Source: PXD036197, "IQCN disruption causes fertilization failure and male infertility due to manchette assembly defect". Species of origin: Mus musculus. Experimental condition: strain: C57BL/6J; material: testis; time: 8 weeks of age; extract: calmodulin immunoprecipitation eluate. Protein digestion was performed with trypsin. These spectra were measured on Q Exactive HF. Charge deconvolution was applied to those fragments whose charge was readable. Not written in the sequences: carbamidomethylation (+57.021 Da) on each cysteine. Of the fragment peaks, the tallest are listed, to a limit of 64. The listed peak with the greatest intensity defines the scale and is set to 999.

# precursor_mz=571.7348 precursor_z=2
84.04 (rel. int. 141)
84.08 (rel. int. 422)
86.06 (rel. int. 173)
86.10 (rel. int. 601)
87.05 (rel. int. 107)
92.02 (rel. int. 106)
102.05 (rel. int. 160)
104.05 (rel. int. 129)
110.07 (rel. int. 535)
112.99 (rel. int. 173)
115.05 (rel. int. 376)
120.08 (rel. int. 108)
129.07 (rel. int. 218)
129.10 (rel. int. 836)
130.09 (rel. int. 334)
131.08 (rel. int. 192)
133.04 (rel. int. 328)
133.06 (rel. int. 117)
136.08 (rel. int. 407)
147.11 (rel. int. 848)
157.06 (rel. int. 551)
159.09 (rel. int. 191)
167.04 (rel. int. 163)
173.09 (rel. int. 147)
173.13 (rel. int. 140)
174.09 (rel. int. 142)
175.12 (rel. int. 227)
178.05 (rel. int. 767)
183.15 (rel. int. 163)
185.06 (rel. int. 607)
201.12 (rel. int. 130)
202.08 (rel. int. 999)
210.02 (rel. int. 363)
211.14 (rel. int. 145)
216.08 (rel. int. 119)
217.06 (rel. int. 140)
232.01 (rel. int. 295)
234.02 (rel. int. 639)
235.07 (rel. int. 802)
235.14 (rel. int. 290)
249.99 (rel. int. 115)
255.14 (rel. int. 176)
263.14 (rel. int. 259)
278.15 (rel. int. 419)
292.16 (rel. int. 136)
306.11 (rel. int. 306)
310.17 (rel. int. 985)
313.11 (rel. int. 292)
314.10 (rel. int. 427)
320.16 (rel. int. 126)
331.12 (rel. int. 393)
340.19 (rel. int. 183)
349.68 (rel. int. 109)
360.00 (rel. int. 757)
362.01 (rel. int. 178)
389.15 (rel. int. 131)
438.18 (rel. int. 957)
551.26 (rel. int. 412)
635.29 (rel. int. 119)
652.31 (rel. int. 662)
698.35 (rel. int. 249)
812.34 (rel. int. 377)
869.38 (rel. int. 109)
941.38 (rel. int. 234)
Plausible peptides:
1) SNECTLCMK (99%)
Modified residues: only the fixed ones
Mass error: -1.4 ppm
Explained intensity: 46%
Taxon: Mus musculus
Observed mass: 1141.455 Da
Peaks accounted for: y1+ +K (147.11) | y2+ +M (278.15) | y3+ +C (438.18) | y4+ +L (551.26) | y5+ +T (652.31) | y6+ +C (812.34) | y7+ +E (941.38) | b2+ +SN (202.08) | b3+ +E (331.12) | y1-H2O+ (129.10) | y1-NH3+ (130.09) | y5-NH3+ (635.29) | b2-NH3+ (185.06) | b3-H2O+ (313.11) | b3-NH3+ (314.10) | a2+ (174.09) | immonium E-H2O (84.04) | immonium K-NH3 (84.08) | immonium L/I (86.10) | immonium N (87.05) | immonium E (102.05) | immonium M (104.05) | immonium C(cam) (133.04)